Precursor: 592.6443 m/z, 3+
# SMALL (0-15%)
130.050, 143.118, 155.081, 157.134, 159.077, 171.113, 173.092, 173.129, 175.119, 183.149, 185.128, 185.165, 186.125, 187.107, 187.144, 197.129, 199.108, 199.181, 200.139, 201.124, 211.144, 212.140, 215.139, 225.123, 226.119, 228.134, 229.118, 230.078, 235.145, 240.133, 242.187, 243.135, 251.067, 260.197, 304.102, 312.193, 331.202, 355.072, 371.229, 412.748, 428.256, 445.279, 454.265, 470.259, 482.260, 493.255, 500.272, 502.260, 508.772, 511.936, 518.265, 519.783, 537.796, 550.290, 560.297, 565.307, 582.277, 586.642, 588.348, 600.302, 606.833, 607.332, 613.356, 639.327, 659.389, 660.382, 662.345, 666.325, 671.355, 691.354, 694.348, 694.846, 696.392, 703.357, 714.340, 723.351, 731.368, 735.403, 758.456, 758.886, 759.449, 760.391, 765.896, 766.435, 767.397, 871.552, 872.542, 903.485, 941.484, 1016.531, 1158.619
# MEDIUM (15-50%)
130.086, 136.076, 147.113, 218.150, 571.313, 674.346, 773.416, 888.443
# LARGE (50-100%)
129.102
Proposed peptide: [+42.0106]-SLKEIM[+15.9949]KDVNDNLAK
Confidence: 0.99
Mods: acetylation on the N-terminus and oxidation on M6 | Error: -1.4 ppm | Share of listed intensity explained: 64% | Cleavages seen: 14 of 14 | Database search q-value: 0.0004 | Source protein: EF-hand domain-containing protein (pdam_00002938, A0A3M6U901) | Measured neutral mass: 1774.911 Da | Order taken from the database: none
Annotated peaks: 129.10 y1-H2O, 130.05 b1, 130.09 y1-NH3, 147.11 y1, 157.13 int(LA-CO), 185.13 int(LA), 200.14 y2-H2O, 201.12 y2-NH3, 215.14 a2, 218.15 y2, 225.12 b2-H2O, 228.13 int(NL), 230.08 int(ND), 242.19 int(LK), 243.14 b2, 371.23 b3, 445.28 y4, 482.26 b4-H2O, 493.26 b8-H2O(2+), 500.27 b4, 502.26 b8(2+), 508.77 y9(2+), 511.94 y13(3+), 518.27 int(KEIM[+15.9949]), 560.30 y5, 571.31 precursor-CH4SO(3+), 586.64 precursor-H2O(3+), 600.30 b10-NH3(2+), 613.36 b5, 666.33 b11(2+), 671.36 y12-CH4SO(2+), 674.35 y6, 694.35 y12-H2O(2+), 694.85 y12-NH3(2+), 696.39 b6-CH4SO, 703.36 y12(2+), 714.34 b12-H2O(2+), 723.35 b12(2+), 735.40 y13-CH4SO(2+), 758.89 y13-NH3(2+), 760.39 b6, 767.40 y13(2+), 773.42 y7, 888.44 y8, 1016.53 y9

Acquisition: The sample is from Pocillopora acuta. Recorded for this sample: material: whole larvae (pool of 10); time: planula larva. Digest: trypsin. MS/MS on Q Exactive HF, fragmentation by HCD.